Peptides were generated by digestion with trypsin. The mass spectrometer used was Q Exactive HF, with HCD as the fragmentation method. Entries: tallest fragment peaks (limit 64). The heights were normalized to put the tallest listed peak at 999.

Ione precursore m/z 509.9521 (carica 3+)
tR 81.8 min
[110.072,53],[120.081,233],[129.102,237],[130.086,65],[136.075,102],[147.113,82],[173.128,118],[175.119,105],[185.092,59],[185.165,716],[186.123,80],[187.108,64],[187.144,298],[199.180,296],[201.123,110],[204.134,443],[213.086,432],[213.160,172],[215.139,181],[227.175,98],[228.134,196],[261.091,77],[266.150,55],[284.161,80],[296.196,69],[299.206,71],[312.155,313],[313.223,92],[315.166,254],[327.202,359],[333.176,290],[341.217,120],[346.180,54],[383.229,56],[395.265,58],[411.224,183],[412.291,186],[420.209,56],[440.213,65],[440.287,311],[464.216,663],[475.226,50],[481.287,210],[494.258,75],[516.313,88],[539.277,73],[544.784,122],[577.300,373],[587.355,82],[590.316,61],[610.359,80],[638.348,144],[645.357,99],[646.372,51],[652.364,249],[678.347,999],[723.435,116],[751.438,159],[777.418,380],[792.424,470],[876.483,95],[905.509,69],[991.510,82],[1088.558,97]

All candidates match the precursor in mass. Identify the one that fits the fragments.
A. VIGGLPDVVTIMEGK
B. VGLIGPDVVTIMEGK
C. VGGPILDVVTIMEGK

A. Matched b and y ions by option: 16 for A, 14 for B and 11 for C.

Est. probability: 0.99
Assignments:
147.113 → y1
204.134 → y2
333.176 → y3
464.216 → y4
577.300 → y5
678.347 → y6
777.418 → y7
876.483 → y8
991.510 → y9
1088.558 → y10
544.784 → y10^2
213.160 → b2
327.202 → b4
440.287 → b5
652.364 → b7
751.438 → b8
129.102 → y1-H2O
130.086 → y1-NH3
186.123 → y2-H2O
187.108 → y2-NH3
315.166 → y3-H2O
185.165 → a2
299.206 → a4
412.291 → a5
723.435 → a8
173.128 → VT-CO internal
185.092 → PD-CO internal
187.144 → TI-CO internal
201.123 → VT internal
213.086 → PD internal
215.139 → TI internal
228.134 → IGG internal
261.091 → ME internal
312.155 → PDV internal
341.217 → IGGL internal
346.180 → TIM internal
411.224 → PDVV internal